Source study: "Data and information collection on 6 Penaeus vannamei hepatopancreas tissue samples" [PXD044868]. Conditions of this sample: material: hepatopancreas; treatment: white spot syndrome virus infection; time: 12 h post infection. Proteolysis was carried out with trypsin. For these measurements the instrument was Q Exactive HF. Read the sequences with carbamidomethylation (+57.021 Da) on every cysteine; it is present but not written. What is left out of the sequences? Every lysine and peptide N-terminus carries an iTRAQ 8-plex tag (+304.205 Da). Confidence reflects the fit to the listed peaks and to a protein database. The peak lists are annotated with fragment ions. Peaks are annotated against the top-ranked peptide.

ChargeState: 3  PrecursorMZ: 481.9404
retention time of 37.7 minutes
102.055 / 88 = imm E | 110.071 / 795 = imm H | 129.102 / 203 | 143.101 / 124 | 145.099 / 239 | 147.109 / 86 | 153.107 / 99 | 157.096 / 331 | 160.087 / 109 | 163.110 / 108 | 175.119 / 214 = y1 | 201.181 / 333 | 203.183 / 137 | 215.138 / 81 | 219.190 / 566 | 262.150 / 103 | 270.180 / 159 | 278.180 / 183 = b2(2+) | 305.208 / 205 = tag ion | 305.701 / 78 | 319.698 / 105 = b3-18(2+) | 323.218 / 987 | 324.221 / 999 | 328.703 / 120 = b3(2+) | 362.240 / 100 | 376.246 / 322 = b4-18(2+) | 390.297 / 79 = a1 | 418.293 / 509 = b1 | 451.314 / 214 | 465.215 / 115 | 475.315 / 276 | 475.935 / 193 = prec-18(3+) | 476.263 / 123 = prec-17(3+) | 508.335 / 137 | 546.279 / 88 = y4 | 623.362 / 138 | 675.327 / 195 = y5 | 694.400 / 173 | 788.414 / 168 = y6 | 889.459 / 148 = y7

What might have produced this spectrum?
{"IHTLEEIER": "firm"}

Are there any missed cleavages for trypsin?
There are none.